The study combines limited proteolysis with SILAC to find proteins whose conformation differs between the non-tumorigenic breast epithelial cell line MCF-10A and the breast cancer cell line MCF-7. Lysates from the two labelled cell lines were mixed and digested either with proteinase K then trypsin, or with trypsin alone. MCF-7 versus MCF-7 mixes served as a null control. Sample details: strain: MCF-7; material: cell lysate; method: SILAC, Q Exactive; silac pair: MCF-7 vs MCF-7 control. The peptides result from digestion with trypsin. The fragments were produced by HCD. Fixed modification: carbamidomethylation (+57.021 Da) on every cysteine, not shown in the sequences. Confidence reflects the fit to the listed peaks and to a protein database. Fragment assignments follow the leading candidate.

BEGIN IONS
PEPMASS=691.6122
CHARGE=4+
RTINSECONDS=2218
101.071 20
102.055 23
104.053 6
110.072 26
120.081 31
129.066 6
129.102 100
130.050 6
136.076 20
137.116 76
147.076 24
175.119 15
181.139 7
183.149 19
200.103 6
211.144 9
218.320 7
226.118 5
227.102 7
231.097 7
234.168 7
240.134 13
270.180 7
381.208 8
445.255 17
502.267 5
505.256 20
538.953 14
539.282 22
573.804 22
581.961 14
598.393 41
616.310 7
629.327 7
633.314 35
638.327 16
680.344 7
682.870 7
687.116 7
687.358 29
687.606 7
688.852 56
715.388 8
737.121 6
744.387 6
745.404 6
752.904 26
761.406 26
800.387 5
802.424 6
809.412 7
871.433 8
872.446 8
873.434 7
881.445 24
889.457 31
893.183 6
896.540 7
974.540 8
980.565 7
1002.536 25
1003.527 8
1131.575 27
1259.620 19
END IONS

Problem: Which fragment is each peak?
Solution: 101.071 [Imm-Q], 102.055 [Imm-E], 104.053 [Imm-M], 129.066 [int GA], 147.076 [a2], 175.119 [y1], 231.097 [int TE], 381.208 [y6^2+], 445.255 [y7^2+], 502.267 [y13^3+], 505.256 [y4], 573.804 [y10^2+], 616.310 [b5], 629.327 [y11-H2O^2+], 633.314 [y5], 638.327 [y11^2+], 680.344 [y12-NH3^2+], 687.116 [precursor-H2O^4+], 687.358 [precursor-NH3^4+], 687.606 [precursor-NH3^4+ iso1], 688.852 [y12^2+], 715.388 [b6], 744.387 [y6-NH3], 752.904 [y13^2+], 761.406 [y6], 802.424 [b7], 809.412 [b14^2+], 871.433 [b8-H2O], 872.446 [y15-H2O^2+], 873.434 [b16^2+], 881.445 [y15^2+], 889.457 [b8], 974.540 [a9], 1002.536 [b9], 1131.575 [b10], 1259.620 [b11]

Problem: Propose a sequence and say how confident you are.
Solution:
* SSWRVVSSIEQKTEGAEKKQQMAR (confidence 0.99)

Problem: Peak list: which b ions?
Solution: b5, b6, b7, b8, b9, b10, b11, b14 and b16.

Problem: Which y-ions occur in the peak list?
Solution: y1, y4, y5, y6, y7, y10, y11, y12, y13 and y15.

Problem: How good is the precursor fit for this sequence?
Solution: Calc. m/z 691.6106, error +2.3 ppm.